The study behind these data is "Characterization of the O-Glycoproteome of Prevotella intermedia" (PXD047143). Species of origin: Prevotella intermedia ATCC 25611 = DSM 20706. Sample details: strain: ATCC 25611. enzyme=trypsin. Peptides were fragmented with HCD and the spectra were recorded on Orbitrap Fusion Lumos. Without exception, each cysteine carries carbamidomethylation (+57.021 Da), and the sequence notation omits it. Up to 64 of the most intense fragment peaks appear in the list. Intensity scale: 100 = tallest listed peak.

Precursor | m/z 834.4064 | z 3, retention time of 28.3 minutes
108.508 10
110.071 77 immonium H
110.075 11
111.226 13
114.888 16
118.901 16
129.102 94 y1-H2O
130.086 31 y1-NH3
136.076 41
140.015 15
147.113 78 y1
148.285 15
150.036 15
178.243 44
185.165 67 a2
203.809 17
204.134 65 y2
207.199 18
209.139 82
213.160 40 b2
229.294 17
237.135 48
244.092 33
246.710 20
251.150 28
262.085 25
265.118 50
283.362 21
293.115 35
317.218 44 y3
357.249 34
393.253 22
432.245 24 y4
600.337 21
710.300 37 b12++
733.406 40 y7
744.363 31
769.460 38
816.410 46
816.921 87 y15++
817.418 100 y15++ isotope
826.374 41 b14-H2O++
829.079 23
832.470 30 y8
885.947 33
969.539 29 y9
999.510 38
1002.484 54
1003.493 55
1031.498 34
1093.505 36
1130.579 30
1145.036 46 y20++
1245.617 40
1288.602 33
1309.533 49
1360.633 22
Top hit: VLTCEEHPNSDHLHVTTVDLGK
Certainty: very likely
Calculated mass: 2500.2016 Da; Error: -1.7 ppm; Explained intensity: 43%; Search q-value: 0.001; From protein: Phenylalanine--tRNA ligase beta subunit (pheT, A0A2A6EHW7); Protein's organism: Prevotella intermedia; Precursor neutral mass: 2500.197 Da; Residues the ladder does not order: V1-L2, T3-H7, P8-H12, T16-V18